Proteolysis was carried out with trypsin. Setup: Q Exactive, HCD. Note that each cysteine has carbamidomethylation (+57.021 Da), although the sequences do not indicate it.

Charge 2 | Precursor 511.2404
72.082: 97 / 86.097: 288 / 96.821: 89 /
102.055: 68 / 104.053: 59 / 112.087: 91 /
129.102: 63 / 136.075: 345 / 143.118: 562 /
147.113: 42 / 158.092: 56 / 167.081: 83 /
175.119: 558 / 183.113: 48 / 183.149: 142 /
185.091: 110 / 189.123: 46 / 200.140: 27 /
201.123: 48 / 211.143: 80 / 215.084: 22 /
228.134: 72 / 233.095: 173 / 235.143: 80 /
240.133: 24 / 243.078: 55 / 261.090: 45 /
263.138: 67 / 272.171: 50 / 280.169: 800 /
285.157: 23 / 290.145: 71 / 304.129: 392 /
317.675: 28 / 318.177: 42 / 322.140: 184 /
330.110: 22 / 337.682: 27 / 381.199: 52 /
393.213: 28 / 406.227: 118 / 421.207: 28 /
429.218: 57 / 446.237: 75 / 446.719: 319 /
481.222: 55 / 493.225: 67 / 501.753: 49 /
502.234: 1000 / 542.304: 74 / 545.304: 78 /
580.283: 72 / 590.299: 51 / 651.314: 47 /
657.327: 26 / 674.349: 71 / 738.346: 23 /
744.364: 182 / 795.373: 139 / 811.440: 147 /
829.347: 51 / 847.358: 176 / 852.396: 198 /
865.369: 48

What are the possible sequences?
EMSDLRDR (confident, 99%)

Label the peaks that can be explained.
86.097 (Imm-L/I) | 102.055 (a1) | 104.053 (Imm-M) | 112.087 (Imm-R-NH3) | 158.092 (y1-NH3) | 175.119 (y1) | 233.095 (a2) | 243.078 (b2-H2O) | 261.090 (b2) | 280.169 (y4 2+) | 290.145 (y2) | 330.110 (b3-H2O) | 337.682 (y5 2+) | 381.199 (y6 2+) | 429.218 (y3-NH3) | 446.719 (y7 2+) | 502.234 (prec-H2O 2+) | 542.304 (y4-NH3) | 657.327 (y5-NH3) | 744.364 (y6-NH3) | 829.347 (b7-H2O) | 847.358 (b7)

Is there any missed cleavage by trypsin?
Total missed: 1 (after R6).

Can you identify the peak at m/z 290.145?
Ion: y2. m/z: 290.145. Corresponds to the last 2 residues (DR), charge 1+.

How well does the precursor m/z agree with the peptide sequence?
With a calculated m/z of 511.2402, the error comes to +0.4 ppm.

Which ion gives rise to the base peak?
The m/z 502.234 peak is prec-H2O 2+, meaning the whole peptide after loss of water.